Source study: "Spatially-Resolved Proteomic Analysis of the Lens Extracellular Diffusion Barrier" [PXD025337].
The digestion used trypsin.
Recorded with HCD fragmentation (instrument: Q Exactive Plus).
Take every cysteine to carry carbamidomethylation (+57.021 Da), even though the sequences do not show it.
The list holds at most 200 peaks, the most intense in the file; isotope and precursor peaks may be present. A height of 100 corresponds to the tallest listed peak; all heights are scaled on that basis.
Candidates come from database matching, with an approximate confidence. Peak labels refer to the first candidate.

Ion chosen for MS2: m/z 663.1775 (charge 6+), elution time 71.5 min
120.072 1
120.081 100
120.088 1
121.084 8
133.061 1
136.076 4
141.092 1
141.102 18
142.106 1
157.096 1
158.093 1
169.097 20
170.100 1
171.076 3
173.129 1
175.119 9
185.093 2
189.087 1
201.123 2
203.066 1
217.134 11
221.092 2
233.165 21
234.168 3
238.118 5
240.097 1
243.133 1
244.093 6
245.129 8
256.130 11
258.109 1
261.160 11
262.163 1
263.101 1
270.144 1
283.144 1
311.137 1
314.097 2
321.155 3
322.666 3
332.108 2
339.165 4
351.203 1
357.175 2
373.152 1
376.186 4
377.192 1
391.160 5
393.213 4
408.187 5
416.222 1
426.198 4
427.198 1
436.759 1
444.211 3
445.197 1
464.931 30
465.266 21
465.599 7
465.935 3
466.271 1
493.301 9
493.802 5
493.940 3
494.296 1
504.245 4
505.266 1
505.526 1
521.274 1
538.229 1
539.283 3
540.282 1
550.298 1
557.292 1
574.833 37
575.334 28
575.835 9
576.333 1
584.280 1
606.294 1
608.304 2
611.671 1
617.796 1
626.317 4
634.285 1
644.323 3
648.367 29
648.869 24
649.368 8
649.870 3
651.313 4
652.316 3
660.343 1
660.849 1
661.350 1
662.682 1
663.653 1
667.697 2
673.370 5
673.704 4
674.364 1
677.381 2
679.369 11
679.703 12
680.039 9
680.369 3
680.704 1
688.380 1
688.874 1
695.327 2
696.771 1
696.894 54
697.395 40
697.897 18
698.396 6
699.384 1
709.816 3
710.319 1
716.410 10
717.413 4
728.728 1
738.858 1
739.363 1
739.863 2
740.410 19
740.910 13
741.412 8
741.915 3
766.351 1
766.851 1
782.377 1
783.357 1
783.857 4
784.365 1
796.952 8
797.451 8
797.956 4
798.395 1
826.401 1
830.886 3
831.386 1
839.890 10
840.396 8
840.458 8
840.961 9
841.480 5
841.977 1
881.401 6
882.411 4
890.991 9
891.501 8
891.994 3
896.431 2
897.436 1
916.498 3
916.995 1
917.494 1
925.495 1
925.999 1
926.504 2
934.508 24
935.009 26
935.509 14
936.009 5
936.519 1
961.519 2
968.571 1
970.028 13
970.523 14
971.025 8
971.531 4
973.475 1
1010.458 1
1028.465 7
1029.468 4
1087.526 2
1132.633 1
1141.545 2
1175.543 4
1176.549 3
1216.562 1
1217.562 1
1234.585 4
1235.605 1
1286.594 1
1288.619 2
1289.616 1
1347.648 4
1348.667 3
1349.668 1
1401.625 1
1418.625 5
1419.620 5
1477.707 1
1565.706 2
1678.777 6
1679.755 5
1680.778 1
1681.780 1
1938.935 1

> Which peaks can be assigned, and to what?
120.081 is Imm-F, 121.084 is Imm-F iso1, 136.076 is Imm-Y, 141.102 is PA-CO internal, 142.106 is PA-CO internal iso1, 157.096 is SP-CO internal, 158.093 is y1-NH3, 169.097 is PA internal, 170.100 is PA internal iso1, 171.076 is ST-H2O internal, 173.129 is SL-CO internal, 175.119 is y1, 185.093 is SP internal, 189.087 is ST internal, 201.123 is SL internal, 203.066 is SD internal, 217.134 is FP-CO internal, 233.165 is a2, 234.168 is a2 iso1, 238.118 is PAS-H2O internal, 243.133 is LE internal, 244.093 is DQ internal, 245.129 is FP internal, 256.130 is PAS internal, 261.160 is b2, 262.163 is b2 iso1, 263.101 is FD internal, 283.144 is FY-CO internal, 311.137 is FY internal, 314.097 is ESD-H2O internal, 332.108 is ESD internal, 357.175 is PAST internal, 376.186 is b3, 377.192 is b3 iso1, 391.160 is FDQ internal, 436.759 is y7²⁺, 444.211 is PASTS internal, 464.931 is y11³⁺, 465.266 is y11³⁺ iso1, 465.599 is y11³⁺ iso2, 465.935 is y11³⁺ iso3, 493.301 is y8²⁺, 493.802 is y8²⁺ iso1, 493.940 is y12³⁺, 504.245 is b4, 521.274 is PFYL internal, 538.229 is FDQF internal, 557.292 is PASTSL internal, 574.833 is y9²⁺, 575.334 is y9²⁺ iso1, 575.835 is y9²⁺ iso2, 576.333 is y9²⁺ iso3, 617.796 is b10²⁺, 634.285 is b5-NH3, 644.323 is y33⁶⁺, 648.367 is y10²⁺, 648.869 is y10²⁺ iso1, 649.368 is y10²⁺ iso2, 649.870 is y10²⁺ iso3, 651.313 is b5, 652.316 is b5 iso1, 660.343 is parent-NH3⁶⁺, 677.381 is PFYLR internal, 679.369 is y18³⁺, 679.703 is y18³⁺ iso1, 680.039 is y18³⁺ iso2, 680.369 is y18³⁺ iso3, 688.380 is y11-NH3²⁺, 696.894 is y11²⁺, 697.395 is y11²⁺ iso1, 697.897 is y11²⁺ iso2, 698.396 is y11²⁺ iso3, 699.384 is y6-NH3, 716.410 is y6, 717.413 is y6 iso1, 738.858 is b12²⁺, 739.363 is b12²⁺ iso1, 740.410 is y12²⁺, 740.910 is y12²⁺ iso1, 741.412 is y12²⁺ iso2, 741.915 is y12²⁺ iso3, 782.377 is b13²⁺, 796.952 is y13²⁺, 797.451 is y13²⁺ iso1, 797.956 is y13²⁺ iso2, 830.886 is b14-H2O²⁺, 831.386 is b14-H2O²⁺ iso1, 839.890 is b14²⁺, 840.396 is b14²⁺ iso1, 840.458 is y14²⁺, 840.961 is y14²⁺ iso1, 890.991 is y15²⁺, 891.501 is y15²⁺ iso1, 896.431 is b15²⁺, 925.495 is y16-H2O²⁺, 925.999 is y16-H2O²⁺ iso1, 934.508 is y16²⁺, 935.009 is y16²⁺ iso1, 935.509 is y16²⁺ iso2, 936.009 is y16²⁺ iso3, 961.519 is y17-NH3²⁺, 968.571 is y8-NH3, 970.028 is y17²⁺, 970.523 is y17²⁺ iso1, 971.025 is y17²⁺ iso2, 971.531 is y17²⁺ iso3, 1234.585 is b10, 1678.777 is b14, 1938.935 is b16

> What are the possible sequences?
* LFDQFFGEHLLESDLFPASTSLSPFYLRPPSFLR (99%)